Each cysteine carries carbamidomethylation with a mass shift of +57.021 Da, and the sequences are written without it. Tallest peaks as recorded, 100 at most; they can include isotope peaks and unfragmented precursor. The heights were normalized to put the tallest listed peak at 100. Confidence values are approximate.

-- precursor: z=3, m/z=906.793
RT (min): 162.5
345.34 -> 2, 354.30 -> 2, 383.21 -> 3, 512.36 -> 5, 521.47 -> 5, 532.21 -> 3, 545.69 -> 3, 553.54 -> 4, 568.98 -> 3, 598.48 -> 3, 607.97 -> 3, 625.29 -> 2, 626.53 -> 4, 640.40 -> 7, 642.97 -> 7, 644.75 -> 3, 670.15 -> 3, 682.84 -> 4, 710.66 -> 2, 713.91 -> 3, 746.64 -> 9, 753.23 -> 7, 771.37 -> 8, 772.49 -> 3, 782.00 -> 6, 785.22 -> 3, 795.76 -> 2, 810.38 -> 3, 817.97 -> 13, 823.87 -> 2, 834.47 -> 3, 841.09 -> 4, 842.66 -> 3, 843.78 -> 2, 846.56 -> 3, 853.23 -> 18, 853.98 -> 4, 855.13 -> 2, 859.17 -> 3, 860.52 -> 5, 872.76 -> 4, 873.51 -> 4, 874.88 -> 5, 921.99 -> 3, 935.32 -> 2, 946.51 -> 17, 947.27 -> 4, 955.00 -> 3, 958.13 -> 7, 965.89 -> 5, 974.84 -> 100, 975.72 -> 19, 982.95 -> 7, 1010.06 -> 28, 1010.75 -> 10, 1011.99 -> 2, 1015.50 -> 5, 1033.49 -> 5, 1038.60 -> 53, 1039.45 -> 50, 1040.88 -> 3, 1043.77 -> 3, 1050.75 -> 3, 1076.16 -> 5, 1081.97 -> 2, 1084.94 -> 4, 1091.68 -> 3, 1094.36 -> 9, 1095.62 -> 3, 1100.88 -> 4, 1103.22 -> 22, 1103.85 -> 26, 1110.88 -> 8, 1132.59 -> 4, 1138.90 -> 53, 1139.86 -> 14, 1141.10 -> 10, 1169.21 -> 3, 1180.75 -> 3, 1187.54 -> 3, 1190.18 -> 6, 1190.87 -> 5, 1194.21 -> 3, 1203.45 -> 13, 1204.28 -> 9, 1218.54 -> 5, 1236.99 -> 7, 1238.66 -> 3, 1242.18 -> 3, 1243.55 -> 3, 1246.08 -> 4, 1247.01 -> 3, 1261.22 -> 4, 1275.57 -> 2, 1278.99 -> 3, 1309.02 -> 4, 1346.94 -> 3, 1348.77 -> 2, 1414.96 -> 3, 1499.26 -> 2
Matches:
- LSLEAEGAGEGAAAAGAELSALEEAFRK [highly likely, 90%]
Mods: none
Molecular formula: C116H188N32O43
Theoretical neutral mass: 2717.3508 Da
Explained intensity: 41%
Species: Bos taurus
Order not shown by the fragments: L1-L3, G9-G11, A15-K28
Assignments: y14++ = 746.64 | b8+ = 771.37 | b8+ isotope = 772.49 | y15++ = 782.00 | y17++ = 853.23 | y20++ = 974.84 | y21++ = 1010.06 | y22++ = 1038.60 | y23-H2O++ or y23-NH3++ = 1094.36 | y23++ = 1103.22 | y24++ = 1138.90 | y25++ = 1203.45

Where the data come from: Origin (species): Bos taurus. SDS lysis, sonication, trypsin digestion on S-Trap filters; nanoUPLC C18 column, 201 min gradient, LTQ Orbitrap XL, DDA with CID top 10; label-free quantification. Digestion enzyme: trypsin. Fragmentation mode: CID. Fragment tolerance: 0.5 m/z.